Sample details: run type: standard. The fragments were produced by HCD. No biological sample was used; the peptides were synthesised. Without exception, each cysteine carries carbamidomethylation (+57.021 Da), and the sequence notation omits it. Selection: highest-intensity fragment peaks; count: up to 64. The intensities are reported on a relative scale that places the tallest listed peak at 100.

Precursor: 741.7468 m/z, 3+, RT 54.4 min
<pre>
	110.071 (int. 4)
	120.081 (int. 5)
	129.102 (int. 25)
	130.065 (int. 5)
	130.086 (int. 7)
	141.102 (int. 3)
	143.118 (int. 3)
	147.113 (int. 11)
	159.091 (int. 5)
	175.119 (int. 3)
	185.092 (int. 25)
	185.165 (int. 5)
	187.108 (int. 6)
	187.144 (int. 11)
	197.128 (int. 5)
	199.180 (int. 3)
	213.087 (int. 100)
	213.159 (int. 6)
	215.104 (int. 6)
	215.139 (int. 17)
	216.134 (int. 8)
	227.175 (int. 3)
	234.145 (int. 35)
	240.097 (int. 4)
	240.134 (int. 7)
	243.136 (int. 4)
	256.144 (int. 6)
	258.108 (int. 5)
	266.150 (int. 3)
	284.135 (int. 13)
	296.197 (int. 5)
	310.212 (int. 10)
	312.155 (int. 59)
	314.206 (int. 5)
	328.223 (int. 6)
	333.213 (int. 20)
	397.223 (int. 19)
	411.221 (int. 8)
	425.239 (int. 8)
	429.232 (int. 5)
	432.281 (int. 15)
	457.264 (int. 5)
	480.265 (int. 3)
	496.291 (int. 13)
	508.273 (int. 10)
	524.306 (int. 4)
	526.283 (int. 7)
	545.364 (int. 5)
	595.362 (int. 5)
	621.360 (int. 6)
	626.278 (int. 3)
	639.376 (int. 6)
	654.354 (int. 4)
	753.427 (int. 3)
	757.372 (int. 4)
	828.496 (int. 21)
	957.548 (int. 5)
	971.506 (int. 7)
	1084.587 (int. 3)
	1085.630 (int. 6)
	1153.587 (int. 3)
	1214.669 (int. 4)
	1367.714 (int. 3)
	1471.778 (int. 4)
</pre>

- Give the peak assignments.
  y1 +K (147.113) | y2 +S (234.145) | y3 +V (333.213) | y4 +V (432.281) | y5 +I (545.364) | y7 +PW (828.496) | y8 +E (957.548) | y9 +K (1085.630) | y10 +E (1214.669) | y12 +EQ (1471.778) | b2 +PD (213.087) | b3 +V (312.155) | b4 +I (425.239) | b5 +T (526.283) | b6 +L (639.376) | y1-H2O (129.102) | y1-NH3 (130.086) | y2-H2O (216.134) | b5-H2O (508.273) | b6-H2O (621.360) | a2 (185.092) | int. VI-CO (185.165) | int. VS (187.108) | int. IT-CO (187.144) | int. IT-H2O (197.128) | int. LL-CO (199.180) | int. VI (213.159) | int. DV (215.104) | int. IT (215.139) | int. LL (227.175) | int. EQ-H2O (240.097) | int. EQ (258.108) | int. VIT-H2O (296.197) | int. ITL-H2O (310.212) | int. VIT (314.206) | int. ITL (328.223) | int. PWI (397.223) | int. DVIT (429.232) | int. TLLE (457.264) | int. PWIV (496.291) | int. PWIVV (595.362) | imm(W) (159.091)

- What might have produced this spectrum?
  PDVITLLEQEKEPWIVVSK
Probability: 99%
Other candidates: none in contention

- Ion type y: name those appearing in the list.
  y1, y2, y3, y4, y5, y7, y8, y9, y10 and y12.